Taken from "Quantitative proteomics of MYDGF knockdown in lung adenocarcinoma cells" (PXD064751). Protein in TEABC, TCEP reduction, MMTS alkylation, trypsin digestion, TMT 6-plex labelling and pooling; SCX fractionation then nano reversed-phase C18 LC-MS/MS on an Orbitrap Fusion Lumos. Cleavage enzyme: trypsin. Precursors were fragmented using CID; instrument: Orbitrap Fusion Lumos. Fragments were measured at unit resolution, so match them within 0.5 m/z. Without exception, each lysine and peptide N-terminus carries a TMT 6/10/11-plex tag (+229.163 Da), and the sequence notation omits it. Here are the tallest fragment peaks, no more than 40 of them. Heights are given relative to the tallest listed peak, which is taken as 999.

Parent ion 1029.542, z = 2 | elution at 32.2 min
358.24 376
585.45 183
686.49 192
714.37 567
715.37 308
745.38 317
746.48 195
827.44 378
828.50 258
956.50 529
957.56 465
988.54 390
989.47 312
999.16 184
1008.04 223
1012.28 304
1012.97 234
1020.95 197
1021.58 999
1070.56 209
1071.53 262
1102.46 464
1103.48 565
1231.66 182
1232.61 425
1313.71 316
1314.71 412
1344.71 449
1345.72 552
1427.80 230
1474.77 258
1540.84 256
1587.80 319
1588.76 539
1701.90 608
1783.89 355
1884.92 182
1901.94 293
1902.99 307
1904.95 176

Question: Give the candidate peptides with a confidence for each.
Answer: QINELENGGEILNETR
How sure: 0.99

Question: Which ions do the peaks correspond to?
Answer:
m/z 714.37: b(4)
m/z 956.50: b(6)
m/z 1102.46: y(10)
m/z 1344.71: y(12)
m/z 988.54: y(9)
m/z 827.44: b(5)
m/z 358.24: b(1)
m/z 1587.80: y(14)
m/z 745.38: y(6)
m/z 1313.71: b(10)
m/z 989.47: y(9) isotope
m/z 715.37: b(4) isotope
m/z 828.50: b(5) isotope
m/z 1070.56: b(7)
m/z 746.48: y(6) isotope
m/z 686.49: a(4)
m/z 585.45: b(3)
m/z 1231.66: y(11)

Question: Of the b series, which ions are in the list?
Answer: b1, b3, b4, b5, b6, b7 and b10.

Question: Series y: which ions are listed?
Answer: y6, y9, y10, y11, y12 and y14.